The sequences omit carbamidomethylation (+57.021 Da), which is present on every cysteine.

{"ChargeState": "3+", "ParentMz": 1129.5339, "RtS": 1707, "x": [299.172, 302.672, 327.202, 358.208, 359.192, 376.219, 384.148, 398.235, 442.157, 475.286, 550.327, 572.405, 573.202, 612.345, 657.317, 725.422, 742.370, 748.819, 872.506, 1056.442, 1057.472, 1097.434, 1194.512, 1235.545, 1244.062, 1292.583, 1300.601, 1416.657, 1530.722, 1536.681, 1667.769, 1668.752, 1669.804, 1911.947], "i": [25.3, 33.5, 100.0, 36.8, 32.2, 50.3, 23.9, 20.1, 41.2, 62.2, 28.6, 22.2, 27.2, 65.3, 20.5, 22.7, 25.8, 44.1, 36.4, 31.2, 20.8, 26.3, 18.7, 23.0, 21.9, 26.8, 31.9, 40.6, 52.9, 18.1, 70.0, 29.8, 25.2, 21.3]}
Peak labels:
  376.219 y3
  475.286 y4
  612.345 y5
  725.422 y6
  872.506 y7
  1530.722 y13
  1667.769 y14
  327.202 b3
  398.235 b4
  657.317 b7
  358.208 y3-H2O
  359.192 y3-NH3
  299.172 internal VQA
Ranked matches: {"VVQASDGMITNNNMMIHNNNNSDFLHVQTK": "probable"}
Modified residues: none
Formula: C140H224N44O48S3
Calculated mass: 3385.5602 Da
Share of listed intensity explained: 51%
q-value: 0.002
Taxon: Plasmodium falciparum
Measured neutral mass: 3385.580 Da
Order not shown by the fragments: V1-Q3, S5-G7, M8-I16, N18-D23, Q28-K30

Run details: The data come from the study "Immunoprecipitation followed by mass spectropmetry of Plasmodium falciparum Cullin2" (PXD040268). This sample is of Plasmodium falciparum 3D7 origin. The study identifies interaction partners of Plasmodium falciparum Cullin-2 by anti-HA immunoprecipitation and mass spectrometry. Parasites expressing HA-tagged Cullin-2 (cDDHA knock-in, kept on trimethoprim) were compared with wild-type parasite control immunoprecipitates in three experiments. enzyme=trypsin. Instrument: Q Exactive HF; fragmentation: HCD.